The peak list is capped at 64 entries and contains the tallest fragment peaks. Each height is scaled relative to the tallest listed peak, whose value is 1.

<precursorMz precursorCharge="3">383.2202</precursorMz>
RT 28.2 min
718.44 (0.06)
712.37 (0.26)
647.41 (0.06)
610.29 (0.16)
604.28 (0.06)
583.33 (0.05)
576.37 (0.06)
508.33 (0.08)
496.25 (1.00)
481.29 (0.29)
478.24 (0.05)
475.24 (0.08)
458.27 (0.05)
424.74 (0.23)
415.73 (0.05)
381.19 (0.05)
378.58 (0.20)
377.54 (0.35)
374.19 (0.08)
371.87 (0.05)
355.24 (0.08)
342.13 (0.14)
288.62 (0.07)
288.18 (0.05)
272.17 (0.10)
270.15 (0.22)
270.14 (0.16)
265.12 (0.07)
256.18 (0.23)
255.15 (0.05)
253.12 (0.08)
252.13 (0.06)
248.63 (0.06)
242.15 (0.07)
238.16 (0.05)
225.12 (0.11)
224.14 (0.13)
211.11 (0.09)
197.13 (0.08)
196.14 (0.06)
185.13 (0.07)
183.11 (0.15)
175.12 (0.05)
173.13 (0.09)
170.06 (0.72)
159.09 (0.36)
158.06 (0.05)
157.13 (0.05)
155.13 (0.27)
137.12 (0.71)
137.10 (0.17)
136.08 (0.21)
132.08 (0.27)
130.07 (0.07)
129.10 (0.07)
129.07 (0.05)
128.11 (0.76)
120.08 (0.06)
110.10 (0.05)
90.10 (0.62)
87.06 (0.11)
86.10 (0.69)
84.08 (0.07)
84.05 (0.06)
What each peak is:
y1	155.13
y2	256.18
y3	355.24
y5	583.33
y6	712.37
y7++	424.74
y8++	481.29
y1-H2O	137.12
y2-H2O	238.16
a2	272.17
precursor-NH3+++	377.54
Imm-E-H2O	84.05
Imm-L/I	86.10
Imm-N	87.06
Imm-W	159.09
Candidates:
- WLK[+8.0142]ENNVTK[+8.0142] - 99%
Formula: C39[13C]12H82N10[15N]4O15 | Precursor mass error: +1.7 ppm | Share of listed intensity explained: 35% | Bonds covered: 7 of 8 | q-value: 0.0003

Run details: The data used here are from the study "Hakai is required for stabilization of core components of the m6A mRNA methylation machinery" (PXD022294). The sample originates from Drosophila melanogaster. The proteins underwent trypsin digestion. Acquisition: HCD on Q Exactive Plus.